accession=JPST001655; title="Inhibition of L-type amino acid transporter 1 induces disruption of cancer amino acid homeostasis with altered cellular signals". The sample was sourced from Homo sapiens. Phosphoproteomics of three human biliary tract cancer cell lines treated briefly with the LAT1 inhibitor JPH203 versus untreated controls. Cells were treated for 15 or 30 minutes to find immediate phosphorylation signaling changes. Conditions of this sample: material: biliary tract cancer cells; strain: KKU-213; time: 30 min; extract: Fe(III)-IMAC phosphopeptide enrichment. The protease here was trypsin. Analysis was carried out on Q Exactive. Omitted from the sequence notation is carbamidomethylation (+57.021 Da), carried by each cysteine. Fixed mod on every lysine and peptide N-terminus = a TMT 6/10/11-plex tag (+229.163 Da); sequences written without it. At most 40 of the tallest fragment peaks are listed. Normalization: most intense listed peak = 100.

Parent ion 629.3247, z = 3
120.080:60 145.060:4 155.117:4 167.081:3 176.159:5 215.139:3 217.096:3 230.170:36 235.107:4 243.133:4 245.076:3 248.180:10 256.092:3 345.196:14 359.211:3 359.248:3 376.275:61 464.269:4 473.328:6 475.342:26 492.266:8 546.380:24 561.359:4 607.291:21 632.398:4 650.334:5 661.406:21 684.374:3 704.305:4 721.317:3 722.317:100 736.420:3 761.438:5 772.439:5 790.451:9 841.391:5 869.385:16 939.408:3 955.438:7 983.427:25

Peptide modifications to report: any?
No, there is none to report.

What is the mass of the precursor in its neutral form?
1884.952 Da = 3 × (m/z − 1.00728).

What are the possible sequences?
1) DFDDFNLEDAVK (high)

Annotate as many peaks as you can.
mz,ion
722.317,b4
376.275,y1
120.080,imm F
230.170,cleaved tag
475.342,y2
983.427,b6
546.380,y3
607.291,b3
661.406,y4
869.385,b5
345.196,b1
790.451,y5
492.266,b2
955.438,a6
841.391,a5
772.439,y5-H2O
464.269,a2
704.305,b4-H2O
243.133,internal LE
215.139,internal LE-CO
359.248,y1-NH3
245.076,internal ED

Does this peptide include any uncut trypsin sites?
Zero missed sites.

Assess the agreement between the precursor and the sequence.
Computed m/z 629.3243, giving +0.6 ppm error.

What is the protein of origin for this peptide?
CD99 antigen-like protein 2 (CD99L2, Q8TCZ2), residues 26 to 37.

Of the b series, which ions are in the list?
b1, b2, b3, b4, b5 and b6.